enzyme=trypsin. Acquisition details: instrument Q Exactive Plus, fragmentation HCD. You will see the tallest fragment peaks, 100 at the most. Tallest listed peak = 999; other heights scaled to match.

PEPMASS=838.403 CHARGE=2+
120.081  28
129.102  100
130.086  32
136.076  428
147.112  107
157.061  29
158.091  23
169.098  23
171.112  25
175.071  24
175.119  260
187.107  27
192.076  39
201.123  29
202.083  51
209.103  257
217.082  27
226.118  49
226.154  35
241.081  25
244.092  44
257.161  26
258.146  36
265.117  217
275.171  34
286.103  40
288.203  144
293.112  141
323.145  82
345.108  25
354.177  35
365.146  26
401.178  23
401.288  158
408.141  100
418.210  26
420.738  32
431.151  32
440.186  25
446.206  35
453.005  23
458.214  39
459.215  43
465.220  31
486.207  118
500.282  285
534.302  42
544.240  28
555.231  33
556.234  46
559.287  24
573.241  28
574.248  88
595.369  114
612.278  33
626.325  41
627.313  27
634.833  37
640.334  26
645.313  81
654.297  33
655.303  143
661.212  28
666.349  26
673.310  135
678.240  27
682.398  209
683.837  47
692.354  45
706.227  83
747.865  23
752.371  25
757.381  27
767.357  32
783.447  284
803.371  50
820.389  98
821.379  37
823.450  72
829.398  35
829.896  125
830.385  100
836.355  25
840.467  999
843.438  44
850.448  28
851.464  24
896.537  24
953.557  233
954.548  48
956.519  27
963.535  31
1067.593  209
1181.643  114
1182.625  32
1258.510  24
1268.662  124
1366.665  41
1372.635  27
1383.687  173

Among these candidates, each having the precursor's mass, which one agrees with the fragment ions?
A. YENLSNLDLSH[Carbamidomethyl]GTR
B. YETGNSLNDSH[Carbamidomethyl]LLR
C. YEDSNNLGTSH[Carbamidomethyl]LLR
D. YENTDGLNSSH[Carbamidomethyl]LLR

YEDSNNLGTSH[Carbamidomethyl]LLR, choice C. Matches among the b and y ions: 4 for A, 8 for B, 19 for C and 8 for D.

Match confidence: good, 90%
Annotated peaks:
y7+ 840.467
immonium Y 136.076
y6+ 783.447
y1+ 175.119
y8+ 953.557
a2+ 265.117
y5+ 682.398
y9+ 1067.593
y12+ 1383.687
y3+ 401.288
y2+ 288.203
b2+ 293.112
p-NH3++ 829.896
y11+ 1268.662
y4+ 595.369
y10+ 1181.643
b3+ 408.141
b6-NH3+ 706.227
y7-NH3+ 823.450
internal-SN 202.083
y12-NH3++ 683.837
y12++ 692.354
y9++ 534.302
y11-NH3++ 626.325
y12-NH3+ 1366.665
y11++ 634.833
p-H2O++ 829.398
y7++ 420.738
internal-DSNN 431.151
b7+ 836.355
internal-GTSH[Carbamidomethyl] 440.186
internal-LG 171.112
b11-NH3+ 1258.510
y13-H2O++ 747.865
y1-NH3+ 158.091